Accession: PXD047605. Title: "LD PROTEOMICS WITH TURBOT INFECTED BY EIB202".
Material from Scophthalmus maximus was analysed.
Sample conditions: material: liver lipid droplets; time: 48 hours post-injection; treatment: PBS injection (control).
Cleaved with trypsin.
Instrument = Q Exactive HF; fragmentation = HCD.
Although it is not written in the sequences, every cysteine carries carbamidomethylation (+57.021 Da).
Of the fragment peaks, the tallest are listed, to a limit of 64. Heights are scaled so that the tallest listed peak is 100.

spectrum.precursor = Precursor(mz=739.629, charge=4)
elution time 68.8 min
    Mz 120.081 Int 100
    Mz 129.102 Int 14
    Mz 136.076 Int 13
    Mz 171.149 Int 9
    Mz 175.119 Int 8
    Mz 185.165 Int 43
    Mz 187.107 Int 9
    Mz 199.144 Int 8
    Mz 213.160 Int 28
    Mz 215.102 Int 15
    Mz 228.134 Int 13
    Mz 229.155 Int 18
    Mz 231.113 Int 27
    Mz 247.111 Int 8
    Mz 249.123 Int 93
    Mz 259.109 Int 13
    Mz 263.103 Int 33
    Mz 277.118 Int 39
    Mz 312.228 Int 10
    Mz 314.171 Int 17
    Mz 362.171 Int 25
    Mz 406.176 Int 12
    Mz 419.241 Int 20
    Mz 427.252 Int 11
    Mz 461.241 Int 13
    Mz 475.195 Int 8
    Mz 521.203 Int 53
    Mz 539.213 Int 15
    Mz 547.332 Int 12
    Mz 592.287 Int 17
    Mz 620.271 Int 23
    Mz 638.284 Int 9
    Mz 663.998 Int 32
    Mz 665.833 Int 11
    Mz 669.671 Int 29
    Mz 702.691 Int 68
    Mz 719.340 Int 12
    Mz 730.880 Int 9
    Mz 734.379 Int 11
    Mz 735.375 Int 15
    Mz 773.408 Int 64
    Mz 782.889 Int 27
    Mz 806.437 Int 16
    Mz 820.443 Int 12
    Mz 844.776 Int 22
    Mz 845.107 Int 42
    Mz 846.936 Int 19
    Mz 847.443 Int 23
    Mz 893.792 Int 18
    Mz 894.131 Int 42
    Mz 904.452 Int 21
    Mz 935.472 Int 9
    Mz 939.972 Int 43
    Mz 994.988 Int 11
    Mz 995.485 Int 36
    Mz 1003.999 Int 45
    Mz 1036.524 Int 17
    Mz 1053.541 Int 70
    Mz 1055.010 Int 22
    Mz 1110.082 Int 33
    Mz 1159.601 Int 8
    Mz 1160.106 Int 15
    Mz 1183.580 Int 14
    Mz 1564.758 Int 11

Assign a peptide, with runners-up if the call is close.
EFFDVVIVQADKPHFFTDCIKPFR
Conf.: high, 99%

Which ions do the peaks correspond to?
* 175.119 = y1
* 419.241 = y3
* 547.332 = y4
* 820.443 = y6
* 935.472 = y7
* 1036.524 = y8
* 1183.580 = y9
* 665.833 = y10++
* 1564.758 = y12
* 782.889 = y12++
* 846.936 = y13++
* 904.452 = y14++
* 939.972 = y15++
* 1003.999 = y16++
* 669.671 = y16+++
* 1053.541 = y17++
* 702.691 = y17+++
* 1110.082 = y18++
* 1159.601 = y19++
* 773.408 = y19+++
* 806.437 = y20+++
* 844.776 = y21+++
* 893.792 = y22+++
* 277.118 = b2
* 539.213 = b4
* 638.284 = b5
* 994.988 = y16-H2O++
* 995.485 = y16-NH3++
* 259.109 = b2-H2O
* 406.176 = b3-H2O
* 521.203 = b4-H2O
* 620.271 = b5-H2O
* 719.340 = b6-H2O
* 249.123 = a2
* 735.375 = p-NH3++++
* 171.149 = internal-VV-CO
* 185.165 = internal-VI-CO
* 187.107 = internal-DV-CO
* 199.144 = internal-VV
* 213.160 = internal-VI
* 215.102 = internal-DV
* 228.134 = internal-VQ
* 263.103 = internal-FD
* 312.228 = internal-VVI
* 314.171 = internal-DVV
* 362.171 = internal-FDV
* 427.252 = internal-DVVI
* 461.241 = internal-FDVV
* 120.081 = imm. F
* 845.107 = y21+++ isotope
* 847.443 = y13++ isotope
* 894.131 = y22+++ isotope
* 1160.106 = y19++ isotope